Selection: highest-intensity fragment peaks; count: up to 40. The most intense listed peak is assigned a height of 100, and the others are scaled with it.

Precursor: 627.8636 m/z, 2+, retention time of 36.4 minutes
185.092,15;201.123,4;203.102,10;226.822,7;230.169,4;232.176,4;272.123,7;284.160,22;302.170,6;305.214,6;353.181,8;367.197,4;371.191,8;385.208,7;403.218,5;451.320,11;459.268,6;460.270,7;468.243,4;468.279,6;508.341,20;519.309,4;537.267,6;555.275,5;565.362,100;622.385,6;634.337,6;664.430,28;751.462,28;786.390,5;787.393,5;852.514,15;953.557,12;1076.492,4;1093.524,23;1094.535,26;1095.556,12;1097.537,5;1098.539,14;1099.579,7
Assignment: TTVTTSVGGK(+304.21), probability 99%
Modified residues: a TMTpro tag on K10; Formula: C47[13C]7H96N12[15N]2O19; Calculated monoisotopic mass: 1253.7152 Da; Precursor mass error: -2.0 ppm; Matched intensity: 61%; Species: Bdellovibrio bacteriovorus; Observed mass: 1253.713 Da; Order not fixed by the main ion series: none
Matched peaks:
y1 451.32
y2 508.34
y3 565.36
y4 664.43
y5 751.46
y6 852.51
y7 953.56
b2 203.10
b3 302.17
b4 403.22
y7-H2O^2+ 468.28
b2-H2O 185.09
b3-H2O 284.16
b4-H2O 385.21
int(TV) 201.12
intact tag 305.21

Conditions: Digestion was done with trypsin. Instrument used: Orbitrap Fusion Lumos.